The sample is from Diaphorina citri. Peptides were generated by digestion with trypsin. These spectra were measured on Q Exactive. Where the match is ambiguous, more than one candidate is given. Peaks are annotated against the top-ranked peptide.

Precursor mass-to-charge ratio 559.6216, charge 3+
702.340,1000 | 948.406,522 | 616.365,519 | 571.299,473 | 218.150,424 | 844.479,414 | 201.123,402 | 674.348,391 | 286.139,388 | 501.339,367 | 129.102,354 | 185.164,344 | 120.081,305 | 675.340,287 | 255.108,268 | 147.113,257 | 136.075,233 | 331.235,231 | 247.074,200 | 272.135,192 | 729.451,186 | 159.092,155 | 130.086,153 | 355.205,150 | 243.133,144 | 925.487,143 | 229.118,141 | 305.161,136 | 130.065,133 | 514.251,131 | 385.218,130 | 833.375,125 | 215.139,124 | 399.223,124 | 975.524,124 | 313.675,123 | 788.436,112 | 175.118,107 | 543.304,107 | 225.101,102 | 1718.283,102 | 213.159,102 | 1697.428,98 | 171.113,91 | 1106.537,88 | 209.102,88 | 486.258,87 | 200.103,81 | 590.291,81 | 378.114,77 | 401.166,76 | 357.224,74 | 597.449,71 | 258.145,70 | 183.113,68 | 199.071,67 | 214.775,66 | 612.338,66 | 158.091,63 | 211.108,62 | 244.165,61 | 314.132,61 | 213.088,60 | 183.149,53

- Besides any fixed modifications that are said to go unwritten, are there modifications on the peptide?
  Modifications to report: none.

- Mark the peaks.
  147.113 (y1 +K), 218.150 (y2 +A), 331.235 (y3 +L), 501.339 (y5 +GL), 616.365 (y6 +D), 729.451 (y7 +I), 844.479 (y8 +D), 975.524 (y9 +M), 272.135 (b2 +DR), 385.218 (b3 +I), 571.299 (b4 +W), 702.340 (b5 +M), 833.375 (b6 +M), 948.406 (b7 +D), 129.102 (y1-18), 130.086 (y1-17), 201.123 (y2-17), 255.108 (b2-17), 357.224 (a3), 543.304 (a4), 674.348 (a5), 171.113 (int. GL), 229.118 (int. DI), 247.074 (int. MD), 286.139 (int. IDG), 378.114 (int. MMD), 399.223 (int. IDGL), 401.166 (int. DIDG), 159.092 (imm. W)

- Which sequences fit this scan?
  DRIWMMDIDGLLAK (firm)